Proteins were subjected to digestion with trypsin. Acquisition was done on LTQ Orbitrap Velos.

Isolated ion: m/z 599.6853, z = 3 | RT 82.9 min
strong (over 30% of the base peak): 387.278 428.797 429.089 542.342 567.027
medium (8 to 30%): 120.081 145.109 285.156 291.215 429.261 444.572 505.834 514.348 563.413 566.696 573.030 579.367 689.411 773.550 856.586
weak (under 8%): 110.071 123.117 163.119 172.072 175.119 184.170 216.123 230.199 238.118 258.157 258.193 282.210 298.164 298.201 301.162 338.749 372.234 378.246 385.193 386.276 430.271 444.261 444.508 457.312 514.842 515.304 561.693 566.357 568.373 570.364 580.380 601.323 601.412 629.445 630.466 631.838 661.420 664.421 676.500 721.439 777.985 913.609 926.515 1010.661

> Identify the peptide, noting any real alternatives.
[iTRAQ4plex]-INGIFPGT[Phospho]PLK[iTRAQ4plex]K[iTRAQ4plex] (firm, 99%)

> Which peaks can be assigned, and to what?
| m/z | ion |
|---|---|
| 120.081 | imm. F |
| 145.109 | cleaved tag |
| 172.072 | int(NG) |
| 230.199 | a1 |
| 258.193 | b1 |
| 282.210 | y2²⁺ |
| 285.156 | int(NGI) |
| 291.215 | y1 |
| 338.749 | y3²⁺ |
| 372.234 | b2 |
| 387.278 | y4²⁺ |
| 428.797 | y5-H3PO4²⁺ |
| 429.261 | b3 |
| 430.271 | b3 isotope |
| 457.312 | y6-H3PO4²⁺ |
| 505.834 | y7-H3PO4²⁺ |
| 514.348 | a4 |
| 542.342 | b4 |
| 563.413 | y2 |
| 567.027 | p-H3PO4³⁺ |
| 579.367 | y8-H3PO4²⁺ |
| 661.420 | a5 |
| 664.421 | y10-H3PO4²⁺ |
| 676.500 | y3 |
| 689.411 | b5 |
| 721.439 | y11-H3PO4²⁺ |
| 773.550 | y4 |
| 856.586 | y5-H3PO4 |
| 913.609 | y6-H3PO4 |
| 926.515 | b8-H3PO4 |
| 1010.661 | y7-H3PO4 |

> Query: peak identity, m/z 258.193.
Identity of m/z 258.193: b1 - the first residue (I), charge 1+.

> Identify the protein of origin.
Proline and serine-rich protein 1 (PROSER1, Q86XN7), residues 155 to 166.

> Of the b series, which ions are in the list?
b1, b2, b3, b4 and b5.

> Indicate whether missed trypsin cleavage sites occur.
1 missed, following K11.